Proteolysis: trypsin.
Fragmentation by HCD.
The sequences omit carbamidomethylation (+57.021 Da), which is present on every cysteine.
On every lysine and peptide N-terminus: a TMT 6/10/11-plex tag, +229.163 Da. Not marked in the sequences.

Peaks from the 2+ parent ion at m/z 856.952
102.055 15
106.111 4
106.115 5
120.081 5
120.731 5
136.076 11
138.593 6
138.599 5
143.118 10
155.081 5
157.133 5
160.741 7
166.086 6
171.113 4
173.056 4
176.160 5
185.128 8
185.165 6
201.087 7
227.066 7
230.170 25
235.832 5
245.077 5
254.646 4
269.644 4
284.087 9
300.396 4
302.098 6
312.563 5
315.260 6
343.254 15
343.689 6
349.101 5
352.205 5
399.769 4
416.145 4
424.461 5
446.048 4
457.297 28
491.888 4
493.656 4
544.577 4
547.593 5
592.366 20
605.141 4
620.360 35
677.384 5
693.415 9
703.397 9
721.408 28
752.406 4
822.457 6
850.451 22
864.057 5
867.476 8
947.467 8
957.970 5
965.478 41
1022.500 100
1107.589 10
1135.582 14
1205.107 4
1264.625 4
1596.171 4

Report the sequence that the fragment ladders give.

Precursor m/z 856.952, charge 2+, neutral mass 1711.889 Da.

Reading the b ions from the N-terminus, with a proton (1.007) as the start:
b1 343.254: +342.247 = L/I with the terminal +229.16
b2 457.297: +114.043 = N
b3 620.360: +163.063 = Y
b4 721.408: +101.048 = T
b5 850.451: +129.043 = E
b6 965.478: +115.027 = D
b7 1022.500: +57.022 = G
b8 1135.582: +113.082 = L/I
b9 1264.625: +129.043 = E
From the final b ion to the whole peptide (MH+ minus water): 430.26 = a gap (residues unknown)

Sequence with mass gaps: LNYTEDGLE[gap 430.26]. Any L could be I.

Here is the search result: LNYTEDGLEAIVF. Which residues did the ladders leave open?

AIVF weighs 430.258, for the gap of 430.26.
Peptide mass: 1711.887 Da (calculated).

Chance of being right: 0.99
Assigned peaks:
ion	m/z
imm. E	102.055
imm. F	120.081
imm. Y	136.076
internal-GL-CO	143.118
internal-AI-CO	157.133
y1	166.086
internal-GL	171.113
internal-DG	173.056
internal-AI	185.128
internal-EA	201.087
internal-ED-H2O	227.066
intact tag	230.170
internal-ED	245.077
internal-EDG-H2O	284.087
internal-EDG	302.098
a1	315.260
b1	343.254
b2	457.297
a3	592.366
b3	620.360
a4	693.415
b4-H2O	703.397
b4	721.408
a5	822.457
b5	850.451
b6-H2O	947.467
b6	965.478
b7	1022.500
a8	1107.589
b8	1135.582
b9	1264.625